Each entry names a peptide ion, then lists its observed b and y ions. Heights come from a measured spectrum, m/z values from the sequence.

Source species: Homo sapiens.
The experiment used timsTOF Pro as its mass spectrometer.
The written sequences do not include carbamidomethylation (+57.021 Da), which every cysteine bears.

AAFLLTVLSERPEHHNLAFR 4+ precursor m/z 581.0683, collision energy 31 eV
290.15 31 b3
379.21 43 y6++
506.31 40 y4
512.26 10 y8++
516.32 16 b5
620.35 72 y5
638.84 44 y10++
703.36 15 y11++
716.43 7 b7
746.87 35 y12++
757.41 33 y6
803.42 100 y13++
852.95 59 y14++
894.47 22 y7
903.47 60 y15++
1023.51 19 y8
1120.56 23 y9

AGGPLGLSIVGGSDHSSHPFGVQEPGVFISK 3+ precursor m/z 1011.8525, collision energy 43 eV
453.25 42 b6
566.33 64 b7
654.35 44 y12++
747.44 100 y7
865.51 35 b10
1056.51 58 y20++
1134.56 41 y22++
1192.59 38 b25++
1234.61 60 y24++
1270.63 43 b27++
1291.16 51 y25++
1307.70 52 y12
1319.67 43 y26++
1400.71 52 b29++

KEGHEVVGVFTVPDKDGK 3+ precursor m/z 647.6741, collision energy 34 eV
319.16 48 y3
447.26 36 y4
468.25 67 b9++
541.79 100 b10++
562.28 54 y5
581.27 33 b5
592.31 41 b11++
659.34 93 y6
680.34 27 b6
758.40 4 y7
779.40 24 b7
836.43 31 b8
842.44 44 y16++
859.45 22 y8
935.49 42 b9
1006.52 58 y9
1282.68 10 b12